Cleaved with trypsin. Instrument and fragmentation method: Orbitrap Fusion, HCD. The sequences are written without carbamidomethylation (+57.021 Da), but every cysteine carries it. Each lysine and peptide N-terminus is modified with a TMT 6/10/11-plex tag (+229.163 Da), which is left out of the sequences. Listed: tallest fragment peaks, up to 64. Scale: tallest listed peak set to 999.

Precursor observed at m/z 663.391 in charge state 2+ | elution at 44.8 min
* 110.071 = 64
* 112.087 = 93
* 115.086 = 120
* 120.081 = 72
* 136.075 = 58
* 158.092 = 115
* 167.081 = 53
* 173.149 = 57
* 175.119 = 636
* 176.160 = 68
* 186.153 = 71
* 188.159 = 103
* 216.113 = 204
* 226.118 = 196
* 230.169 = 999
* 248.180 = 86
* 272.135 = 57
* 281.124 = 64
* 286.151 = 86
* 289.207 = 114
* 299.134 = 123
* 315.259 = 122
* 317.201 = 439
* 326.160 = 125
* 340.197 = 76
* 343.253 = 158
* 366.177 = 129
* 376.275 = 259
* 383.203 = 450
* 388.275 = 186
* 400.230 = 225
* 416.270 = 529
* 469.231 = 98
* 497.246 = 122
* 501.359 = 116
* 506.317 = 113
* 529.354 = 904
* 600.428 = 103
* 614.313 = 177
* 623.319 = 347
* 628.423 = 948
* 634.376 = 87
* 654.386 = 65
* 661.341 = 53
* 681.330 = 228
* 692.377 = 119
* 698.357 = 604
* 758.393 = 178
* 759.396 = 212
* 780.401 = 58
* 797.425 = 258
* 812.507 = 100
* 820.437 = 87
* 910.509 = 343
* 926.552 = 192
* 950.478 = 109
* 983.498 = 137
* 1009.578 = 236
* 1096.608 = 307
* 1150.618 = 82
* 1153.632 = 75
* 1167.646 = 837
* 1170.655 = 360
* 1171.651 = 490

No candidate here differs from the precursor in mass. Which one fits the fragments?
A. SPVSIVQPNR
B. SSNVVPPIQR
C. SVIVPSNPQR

Choice C (SVIVPSNPQR). Matched fragment ions of the b and y series: 4 for A, 4 for B and 12 for C.

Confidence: 99%
Labelled peaks: 112.087 imm(R-NH3) | 158.092 y1-NH3 | 175.119 y1 | 226.118 int. PQ | 230.169 tag ion | 281.124 int. PSN-H2O | 286.151 y2-NH3 | 289.207 a1 | 299.134 int. PSN | 317.201 b1 | 383.203 y3-NH3 | 388.275 a2 | 400.230 y3 | 416.270 b2 | 497.246 y4-NH3 | 501.359 a3 | 529.354 b3 | 600.428 a4 | 628.423 b4 | 654.386 precursor-H2O++ | 681.330 y6-NH3 | 698.357 y6 | 780.401 y7-NH3 | 797.425 y7 | 812.507 b6 | 910.509 y8 | 926.552 b7 | 1009.578 y9